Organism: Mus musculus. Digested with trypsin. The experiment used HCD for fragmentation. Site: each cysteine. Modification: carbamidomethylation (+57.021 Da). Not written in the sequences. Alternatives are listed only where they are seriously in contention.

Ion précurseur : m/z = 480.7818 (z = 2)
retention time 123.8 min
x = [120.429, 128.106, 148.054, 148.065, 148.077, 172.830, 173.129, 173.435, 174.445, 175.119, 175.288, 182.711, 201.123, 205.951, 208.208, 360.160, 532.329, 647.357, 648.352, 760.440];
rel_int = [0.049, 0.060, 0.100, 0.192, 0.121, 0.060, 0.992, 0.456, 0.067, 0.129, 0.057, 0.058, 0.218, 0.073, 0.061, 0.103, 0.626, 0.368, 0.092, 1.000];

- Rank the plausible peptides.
  TVLDMLIR
Confidence: 0.99

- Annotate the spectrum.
  760.44 is y6 | 173.13 is a2 | 532.33 is y4 | 647.36 is y5 | 201.12 is b2 | 175.12 is y1 | 360.16 is internal LDM

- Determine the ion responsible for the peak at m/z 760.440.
  The peak at m/z 760.440 is assigned to y6, which represents the last 6 residues (LDMLIR), charge 1+.